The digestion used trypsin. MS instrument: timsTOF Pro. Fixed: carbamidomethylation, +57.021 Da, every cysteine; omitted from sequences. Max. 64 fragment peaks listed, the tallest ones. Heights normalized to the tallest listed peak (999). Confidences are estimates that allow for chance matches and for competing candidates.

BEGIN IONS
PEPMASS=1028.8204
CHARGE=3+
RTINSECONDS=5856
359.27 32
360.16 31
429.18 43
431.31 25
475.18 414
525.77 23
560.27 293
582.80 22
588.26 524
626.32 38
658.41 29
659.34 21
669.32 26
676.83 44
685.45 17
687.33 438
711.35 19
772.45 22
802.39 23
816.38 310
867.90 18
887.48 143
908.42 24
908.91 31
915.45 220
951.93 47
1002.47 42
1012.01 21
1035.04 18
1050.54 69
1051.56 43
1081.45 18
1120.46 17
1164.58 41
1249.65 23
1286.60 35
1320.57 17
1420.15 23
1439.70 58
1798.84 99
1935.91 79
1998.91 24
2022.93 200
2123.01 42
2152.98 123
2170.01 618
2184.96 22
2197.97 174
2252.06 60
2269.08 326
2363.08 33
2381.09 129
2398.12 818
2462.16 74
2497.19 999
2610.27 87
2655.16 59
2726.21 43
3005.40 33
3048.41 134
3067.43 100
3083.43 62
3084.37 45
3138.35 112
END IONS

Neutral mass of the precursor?
In daltons, 3083.439, from (m/z − 1.00728) × 3.

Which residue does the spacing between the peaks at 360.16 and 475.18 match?
The observed gap, 115.02, agrees with the residue mass of aspartate (D), 115.03.

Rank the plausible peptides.
(pyro)-QTFDIVEVFSHPDFSTSNYDNDIALVK
ID confidence: 99%
Also possible: -

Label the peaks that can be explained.
359.27 (y3), 360.16 (b3), 475.18 (b4), 525.77 (y9(2+)), 560.27 (a5), 582.80 (y10(2+)), 588.26 (b5), 626.32 (y11(2+)), 658.41 (y6), 659.34 (a6), 669.32 (b6-H2O), 676.83 (y12(2+)), 687.33 (b6), 711.35 (y13-H2O(2+)), 772.45 (y7), 816.38 (b7), 887.48 (y8), 908.42 (b16-H2O(2+)), 908.91 (b16-NH3(2+)), 915.45 (b8), 951.93 (b17-H2O(2+)), 1050.54 (y9), 1164.58 (y10), 1286.60 (b11), 1420.15 (b25(2+)), 1439.70 (y13), 1798.84 (y16), 1935.91 (y17), 2022.93 (y18), 2152.98 (y19-NH3), 2170.01 (y19), 2197.97 (b19), 2252.06 (y20-NH3), 2269.08 (y20), 2381.09 (y21-NH3), 2398.12 (y21), 2497.19 (y22), 2610.27 (y23), 2655.16 (b23), 2726.21 (b24)

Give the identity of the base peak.
Assignment for m/z 2497.19: y22, i.e. the last 22 residues (VEVFSHPDFSTSNYDNDIALVK), charge 1+.

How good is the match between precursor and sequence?
That is an error of -0.2 ppm, since the calculated m/z is 1028.8206.

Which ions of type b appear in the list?
b3, b4, b5, b6, b7, b8, b11, b19, b23, b24 and b25.

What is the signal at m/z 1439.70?
The ion observed at m/z 1439.70 is y13. It represents the last 13 residues (STSNYDNDIALVK), charge 1+.